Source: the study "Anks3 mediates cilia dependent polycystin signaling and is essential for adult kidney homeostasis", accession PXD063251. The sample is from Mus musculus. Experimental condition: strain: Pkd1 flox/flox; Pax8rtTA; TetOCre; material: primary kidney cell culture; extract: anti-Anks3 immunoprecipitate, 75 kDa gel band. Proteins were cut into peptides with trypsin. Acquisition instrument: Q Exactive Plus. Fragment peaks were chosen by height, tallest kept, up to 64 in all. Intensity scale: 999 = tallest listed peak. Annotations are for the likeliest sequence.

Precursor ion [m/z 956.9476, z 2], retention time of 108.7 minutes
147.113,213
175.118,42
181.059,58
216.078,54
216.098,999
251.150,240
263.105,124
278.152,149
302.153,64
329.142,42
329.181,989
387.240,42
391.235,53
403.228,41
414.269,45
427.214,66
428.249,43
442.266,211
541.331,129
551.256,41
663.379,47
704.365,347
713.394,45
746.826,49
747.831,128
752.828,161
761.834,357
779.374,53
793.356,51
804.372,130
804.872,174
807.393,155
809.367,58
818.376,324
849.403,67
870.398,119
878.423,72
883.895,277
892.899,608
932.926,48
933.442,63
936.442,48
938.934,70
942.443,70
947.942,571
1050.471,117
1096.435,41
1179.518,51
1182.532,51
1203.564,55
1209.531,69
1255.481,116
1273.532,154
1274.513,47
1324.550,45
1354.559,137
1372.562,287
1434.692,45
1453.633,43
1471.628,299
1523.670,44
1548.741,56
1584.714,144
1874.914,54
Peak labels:
y1 +K	147.11
y2 +M	278.15
y3 +L	391.24
y6 +PSE	704.37
y12	1372.56
y13 +V	1471.63
y14 +I	1584.71
y15²⁺ +L	849.40
b2 +SQ	216.10
b3 +L	329.18
b4 +I	442.27
b5 +V	541.33
b7 +VE[Cation:Ca]	807.39
b8 +E	936.44
b11 +GSE	1209.53
y11-H2O	1255.48
y12-H2O	1354.56
a4	414.27
precursor-H2O²⁺	947.94
Suggested sequence: SQLIVVEEGSEPSELMK with a calcium ion in place of two protons (+37.947 Da) (unlocalised)
Confidence in the match: 90%
Other contenders: none close
Protein: Scinderin (Scin, Q60604)
Position in protein: 206-222